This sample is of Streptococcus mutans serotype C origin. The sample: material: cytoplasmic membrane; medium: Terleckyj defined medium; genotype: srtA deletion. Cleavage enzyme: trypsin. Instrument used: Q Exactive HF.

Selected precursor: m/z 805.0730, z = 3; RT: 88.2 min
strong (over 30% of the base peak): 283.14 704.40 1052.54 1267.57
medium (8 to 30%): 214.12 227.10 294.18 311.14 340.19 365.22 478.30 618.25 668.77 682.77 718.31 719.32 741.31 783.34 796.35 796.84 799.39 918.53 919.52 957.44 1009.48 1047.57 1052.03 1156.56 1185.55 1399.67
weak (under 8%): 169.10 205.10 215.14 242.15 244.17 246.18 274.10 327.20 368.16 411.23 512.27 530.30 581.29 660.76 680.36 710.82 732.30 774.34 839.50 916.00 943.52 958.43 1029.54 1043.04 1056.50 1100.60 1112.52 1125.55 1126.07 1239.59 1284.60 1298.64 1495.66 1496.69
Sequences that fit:
- YFGTDGVRGEANVELTPELAFK - 0.90
Formula: C109H165N27O35 | Explained intensity: 52% | Bond coverage: 9 of 21 | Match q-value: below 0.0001 | Neutral mass: 2412.197 Da | Residues whose order the peaks leave open: Y1-F2, T4-N12, L15-T16, P17-E18, F21-K22
Peak assignments: 283.14 is a2, 704.40 is y6, 1052.54 is y20(2+) iso1, 1267.57 is b12, 1052.03 is y20(2+), 918.53 is y8, 294.18 is y2, 340.19 is int. PEL, 365.22 is y3, 311.14 is b2, 227.10 is int. PE, 1047.57 is y9, 478.30 is y4, 799.39 is p-NH3(3+), 411.23 is int. PELA, 1043.04 is y20-H2O(2+), 1125.55 is b21-NH3(2+), 368.16 is b3, 205.10 is int. FG, 215.14 is int. LT, 274.10 is int. GTD, 1495.66 is b14
Likely co-fragmented peptide: VNLQFEEAVFGTEK (2+, m/z 805.91): 214.12 is b2, 327.20 is b3, 581.29 is y5, 1009.48 is y9, 1156.56 is y10